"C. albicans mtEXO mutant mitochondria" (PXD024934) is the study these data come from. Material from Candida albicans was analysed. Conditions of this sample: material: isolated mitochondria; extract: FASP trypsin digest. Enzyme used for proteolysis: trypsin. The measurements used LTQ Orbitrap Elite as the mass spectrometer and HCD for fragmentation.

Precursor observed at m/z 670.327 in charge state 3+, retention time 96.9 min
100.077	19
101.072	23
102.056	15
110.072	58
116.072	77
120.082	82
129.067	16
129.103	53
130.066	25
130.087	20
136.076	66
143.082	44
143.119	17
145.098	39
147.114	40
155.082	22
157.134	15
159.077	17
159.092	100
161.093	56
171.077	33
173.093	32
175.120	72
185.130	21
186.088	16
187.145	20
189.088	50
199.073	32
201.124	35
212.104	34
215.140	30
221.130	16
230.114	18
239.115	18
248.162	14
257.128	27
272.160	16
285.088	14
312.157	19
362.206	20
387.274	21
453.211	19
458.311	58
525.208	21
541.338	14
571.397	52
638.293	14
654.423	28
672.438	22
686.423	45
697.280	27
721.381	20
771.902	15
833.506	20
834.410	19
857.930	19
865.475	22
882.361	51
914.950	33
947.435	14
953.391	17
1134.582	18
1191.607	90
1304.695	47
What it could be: {"KVELALWDTAGQEDYDR": "secure, 99%"}
Modifications: none
Monoisotopic mass: 2007.9538 Da
Bonds covered: 8 of 16
Protein: GTP-binding protein RHO1 (RHO1, O42825)
Location: 56-72
Protein's organism: Candida albicans
Measured neutral mass: 2007.959 Da
Order not shown by the fragments: K1-A5, W7-T9, G11-Q12, Y15-D16
Interpreted peaks:
100.077	19 none
101.072	23 imm. Q
102.056	15 imm. E
110.072	58 none
116.072	77 none
120.082	82 none
129.067	16 none
129.103	53 none
130.066	25 none
130.087	20 none
136.076	66 imm. Y
143.082	44 none
143.119	17 none
145.098	39 none
147.114	40 none
155.082	22 none
157.134	15 none
159.077	17 none
159.092	100 imm. W
161.093	56 none
171.077	33 none
173.093	32 none
175.120	72 y1
185.130	21 none
186.088	16 none
187.145	20 none
189.088	50 none
199.073	32 none
201.124	35 none
212.104	34 internal-TAG-H2O
215.140	30 none
221.130	16 none
230.114	18 internal-TAG
239.115	18 none
248.162	14 none
257.128	27 internal-AGQ
272.160	16 none
285.088	14 none
312.157	19 none
362.206	20 none
387.274	21 none
453.211	19 y3
458.311	58 none
525.208	21 none
541.338	14 b5
571.397	52 none
638.293	14 none
654.423	28 b6
672.438	22 none
686.423	45 none
697.280	27 y5
721.381	20 b13 2+
771.902	15 none
833.506	20 none
834.410	19 none
857.930	19 none
865.475	22 none
882.361	51 y7
914.950	33 none
947.435	14 none
953.391	17 y8
1134.582	18 none
1191.607	90 none
1304.695	47 none